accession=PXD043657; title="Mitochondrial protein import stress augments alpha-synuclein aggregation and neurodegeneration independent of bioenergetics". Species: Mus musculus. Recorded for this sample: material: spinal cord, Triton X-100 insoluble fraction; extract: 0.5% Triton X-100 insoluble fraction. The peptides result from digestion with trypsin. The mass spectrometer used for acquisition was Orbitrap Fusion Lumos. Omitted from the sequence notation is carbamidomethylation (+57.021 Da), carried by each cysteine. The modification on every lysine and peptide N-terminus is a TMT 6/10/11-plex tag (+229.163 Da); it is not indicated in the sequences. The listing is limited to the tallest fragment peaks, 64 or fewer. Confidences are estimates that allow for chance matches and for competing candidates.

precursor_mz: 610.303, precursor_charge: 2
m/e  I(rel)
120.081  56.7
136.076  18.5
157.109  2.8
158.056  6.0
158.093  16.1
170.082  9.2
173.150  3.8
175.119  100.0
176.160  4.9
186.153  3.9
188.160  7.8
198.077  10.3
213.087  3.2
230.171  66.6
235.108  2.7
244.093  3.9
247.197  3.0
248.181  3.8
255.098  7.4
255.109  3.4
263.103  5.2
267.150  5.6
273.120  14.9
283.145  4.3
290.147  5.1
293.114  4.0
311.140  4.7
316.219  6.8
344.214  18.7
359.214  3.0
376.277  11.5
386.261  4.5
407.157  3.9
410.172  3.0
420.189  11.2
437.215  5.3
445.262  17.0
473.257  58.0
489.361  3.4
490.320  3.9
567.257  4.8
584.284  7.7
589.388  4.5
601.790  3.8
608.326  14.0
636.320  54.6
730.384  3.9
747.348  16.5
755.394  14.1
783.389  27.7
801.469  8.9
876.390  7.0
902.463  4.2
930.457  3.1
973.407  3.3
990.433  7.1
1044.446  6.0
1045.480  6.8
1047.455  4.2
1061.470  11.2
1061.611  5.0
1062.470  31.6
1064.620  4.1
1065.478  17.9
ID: NEYFFDR
Match confidence: 0.99
Chemical formula: C54[13C]4H79N12[15N]O16
Calculated monoisotopic mass: 1218.5872 Da
Share of listed intensity explained: 73%
Cleavages seen: 6 of 6
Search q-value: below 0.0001
Neutral mass: 1218.591 Da
Residues whose order the peaks leave open: none
Identified fragments: 120.08 immonium F, 136.08 immonium Y, 157.11 y1-H2O, 158.09 y1-NH3, 175.12 y1, 230.17 tag ion, 235.11 int(FD-CO), 263.10 int(FD), 273.12 y2-NH3, 283.15 int(YF-CO), 290.15 y2, 293.11 int(EY), 311.14 int(YF), 316.22 a1, 344.21 b1, 410.17 int(FFD), 420.19 y3-NH3, 437.22 y3, 445.26 a2, 473.26 b2, 567.26 y4-NH3, 584.28 y4, 601.79 parent-NH3++, 608.33 a3, 636.32 b3, 747.35 y5, 755.39 a4, 783.39 b4, 876.39 y6, 902.46 a5, 930.46 b5, 1045.48 b6